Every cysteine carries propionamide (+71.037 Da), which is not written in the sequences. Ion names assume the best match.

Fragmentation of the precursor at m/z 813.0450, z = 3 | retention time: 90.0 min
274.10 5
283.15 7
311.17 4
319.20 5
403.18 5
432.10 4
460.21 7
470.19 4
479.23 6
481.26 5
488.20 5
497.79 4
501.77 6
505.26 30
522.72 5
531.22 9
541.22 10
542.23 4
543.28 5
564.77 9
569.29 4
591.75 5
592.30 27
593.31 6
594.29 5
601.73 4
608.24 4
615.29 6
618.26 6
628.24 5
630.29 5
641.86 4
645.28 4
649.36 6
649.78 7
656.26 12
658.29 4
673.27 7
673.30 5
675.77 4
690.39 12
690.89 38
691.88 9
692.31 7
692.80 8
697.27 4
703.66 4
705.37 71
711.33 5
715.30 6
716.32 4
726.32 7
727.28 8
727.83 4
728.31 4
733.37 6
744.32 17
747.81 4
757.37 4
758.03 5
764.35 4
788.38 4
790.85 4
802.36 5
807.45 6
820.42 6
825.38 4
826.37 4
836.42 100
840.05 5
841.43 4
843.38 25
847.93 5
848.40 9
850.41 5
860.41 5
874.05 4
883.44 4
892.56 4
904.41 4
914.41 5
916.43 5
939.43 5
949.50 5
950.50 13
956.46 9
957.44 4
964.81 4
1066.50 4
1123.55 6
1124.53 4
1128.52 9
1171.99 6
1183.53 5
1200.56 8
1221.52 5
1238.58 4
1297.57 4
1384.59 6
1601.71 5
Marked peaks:
m/z 319.20: y3
m/z 505.26: y5
m/z 592.30: y6
m/z 705.37: y7
m/z 836.42: y8
m/z 949.50: y9
m/z 1123.55: y10
m/z 1238.58: y11
m/z 274.10: b3
m/z 488.20: b5
m/z 673.27: b7
m/z 744.32: b8
m/z 843.38: b9
m/z 956.46: b10
m/z 1128.52: b12
m/z 1601.71: b16
m/z 470.19: b5-H2O
m/z 541.22: b6-H2O
m/z 656.26: b7-NH3
m/z 726.32: b8-H2O
m/z 727.28: b8-NH3
m/z 825.38: b9-H2O
m/z 826.37: b9-NH3
m/z 939.43: b10-NH3
m/z 1297.57: b14-NH3
m/z 460.21: a5
m/z 645.28: a7
m/z 716.32: a8
Possible sequences:
1. EGSDVANAVLDGADCIMLSGETAK (prob. 99%)
PTMs: only the fixed ones
Formula: C99H165N27O40S2
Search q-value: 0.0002
Protein match: Pyruvate kinase PKM (PKM, P14618)
Protein's organism: Homo sapiens
Neutral mass: 2436.113 Da
Stretches of unproven order: E1-S3, D4-V5, A6-N7, D11-G12, G20-E21, T22-K24

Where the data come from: Source organism: Homo sapiens. The sample: material: cerebral cortex; clinical group: chronic traumatic encephalopathy; extract: sarkosyl-insoluble fraction. Protease: trypsin. The instrument used was timsTOF Pro.